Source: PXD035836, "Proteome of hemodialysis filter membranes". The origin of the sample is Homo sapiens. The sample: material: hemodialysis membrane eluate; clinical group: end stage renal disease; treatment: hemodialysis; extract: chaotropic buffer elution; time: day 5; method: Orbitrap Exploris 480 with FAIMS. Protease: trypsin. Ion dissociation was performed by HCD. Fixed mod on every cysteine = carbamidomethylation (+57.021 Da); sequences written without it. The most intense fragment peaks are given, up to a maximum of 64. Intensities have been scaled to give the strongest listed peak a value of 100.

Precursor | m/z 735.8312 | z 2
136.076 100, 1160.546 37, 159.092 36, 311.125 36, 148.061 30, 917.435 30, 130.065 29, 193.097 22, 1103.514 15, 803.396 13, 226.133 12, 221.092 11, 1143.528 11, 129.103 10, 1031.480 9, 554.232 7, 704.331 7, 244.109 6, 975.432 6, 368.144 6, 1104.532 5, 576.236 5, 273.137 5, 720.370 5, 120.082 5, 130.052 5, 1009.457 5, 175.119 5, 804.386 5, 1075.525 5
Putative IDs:
* KPFSEDVNWGYE (prob. 0.99)
PTMs: none
Precursor error: +1.0 ppm
Intensity explained: 80%
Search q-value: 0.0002
Protein's organism: Homo sapiens
Fragment annotation: 148.061 = y1, 311.125 = y2, 368.144 = y3, 554.232 = y4, 704.331 = b6, 803.396 = b7, 917.435 = b8, 1103.514 = b9, 1160.546 = b10, 130.052 = y1-H2O, 1143.528 = b10-NH3, 1075.525 = a9, 193.097 = GY-CO internal, 221.092 = GY internal, 244.109 = WG internal, 576.236 = PFSED internal, 120.082 = immonium F, 136.076 = immonium Y, 159.092 = immonium W